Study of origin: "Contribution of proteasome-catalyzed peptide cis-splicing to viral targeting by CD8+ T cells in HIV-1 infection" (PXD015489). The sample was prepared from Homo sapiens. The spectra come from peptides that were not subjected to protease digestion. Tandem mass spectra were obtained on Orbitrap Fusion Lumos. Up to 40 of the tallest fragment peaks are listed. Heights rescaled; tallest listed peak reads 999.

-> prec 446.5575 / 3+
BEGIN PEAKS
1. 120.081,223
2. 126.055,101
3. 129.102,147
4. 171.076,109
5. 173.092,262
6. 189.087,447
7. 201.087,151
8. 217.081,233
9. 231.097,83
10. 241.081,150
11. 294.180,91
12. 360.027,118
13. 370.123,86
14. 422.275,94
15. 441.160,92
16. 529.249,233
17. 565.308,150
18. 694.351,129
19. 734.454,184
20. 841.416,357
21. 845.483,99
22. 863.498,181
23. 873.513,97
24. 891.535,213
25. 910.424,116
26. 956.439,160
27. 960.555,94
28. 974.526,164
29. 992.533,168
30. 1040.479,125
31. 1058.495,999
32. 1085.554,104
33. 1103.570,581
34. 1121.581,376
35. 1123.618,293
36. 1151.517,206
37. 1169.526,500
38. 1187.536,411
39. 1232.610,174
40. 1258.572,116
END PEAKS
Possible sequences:
#1 SEEEEALQKKF (confidence 0.99)
Formula: C58H92N14O22 | Share of listed intensity explained: 35% | Backbone bonds with an ion: 6 of 10 | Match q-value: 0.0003 | Order taken from the database: S1-E2, A6-Q8, K10-F11
Matched peaks:
immonium F	120.081
a2	189.087
b2	217.081
y2	294.180
y3	422.275
y6	734.454
y7-18	845.483
y7	863.498
y8-18	974.526
y8	992.533
y9-18	1103.570
y9	1121.581
y10-18	1232.610